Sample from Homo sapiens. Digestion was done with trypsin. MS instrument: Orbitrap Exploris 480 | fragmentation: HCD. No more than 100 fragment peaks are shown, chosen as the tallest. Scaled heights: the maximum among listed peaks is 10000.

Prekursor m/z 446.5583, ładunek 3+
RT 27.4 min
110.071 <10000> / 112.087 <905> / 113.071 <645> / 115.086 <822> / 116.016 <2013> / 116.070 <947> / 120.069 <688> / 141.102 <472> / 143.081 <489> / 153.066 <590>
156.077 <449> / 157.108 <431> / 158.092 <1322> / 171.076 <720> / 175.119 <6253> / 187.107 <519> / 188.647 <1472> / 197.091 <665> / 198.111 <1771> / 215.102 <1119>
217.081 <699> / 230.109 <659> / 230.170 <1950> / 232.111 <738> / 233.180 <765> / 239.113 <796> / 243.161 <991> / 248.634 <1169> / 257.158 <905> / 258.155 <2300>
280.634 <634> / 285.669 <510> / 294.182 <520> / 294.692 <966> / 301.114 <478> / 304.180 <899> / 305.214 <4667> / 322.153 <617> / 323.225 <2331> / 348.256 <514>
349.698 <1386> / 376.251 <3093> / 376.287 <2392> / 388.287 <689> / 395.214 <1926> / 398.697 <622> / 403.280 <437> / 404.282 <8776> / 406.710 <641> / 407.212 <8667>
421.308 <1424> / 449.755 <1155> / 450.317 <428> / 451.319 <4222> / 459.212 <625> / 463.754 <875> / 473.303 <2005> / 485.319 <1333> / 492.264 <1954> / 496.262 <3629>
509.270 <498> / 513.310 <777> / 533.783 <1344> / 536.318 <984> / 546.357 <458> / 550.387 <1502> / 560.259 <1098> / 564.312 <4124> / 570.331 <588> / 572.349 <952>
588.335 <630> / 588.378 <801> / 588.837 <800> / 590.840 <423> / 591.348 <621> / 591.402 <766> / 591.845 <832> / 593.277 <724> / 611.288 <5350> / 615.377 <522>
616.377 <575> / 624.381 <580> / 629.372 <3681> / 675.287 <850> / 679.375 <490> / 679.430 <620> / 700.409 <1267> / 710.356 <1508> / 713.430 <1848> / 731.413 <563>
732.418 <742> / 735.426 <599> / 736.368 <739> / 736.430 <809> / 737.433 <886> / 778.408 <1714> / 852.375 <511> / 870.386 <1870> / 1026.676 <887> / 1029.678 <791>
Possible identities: {"(tmtpro)-VC(cam)VDTHM(ox)R": "99%"}
Molecular formula: C48[13C]7H93N15[15N]2O17S2 | Calculated monoisotopic mass: 1336.6552 Da | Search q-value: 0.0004 | Observed mass: 1336.653 Da | Order not shown by the fragments: none
Explained peaks:
imm(H) 110.071
imm(R-NH3) 112.087
y2-NH3^2 153.066
y1-H2O 157.108
y1-NH3 158.092
y1 175.119
y3-CH4SO^2 198.111
y3^2 230.109
y4-CH4SO^2 248.634
y2-CH4SO 258.155
y4^2 280.634
cleaved tag 305.214
y2 322.153
a1 376.287
y3-CH4SO 395.214
b1 404.282
y3 459.212
y4-CH4SO 496.262
a2 536.318
y4 560.259
b2 564.312
y5-CH4SO 611.288
y5 675.287
y6-CH4SO 710.356
b4 778.408
y7-CH4SO 870.386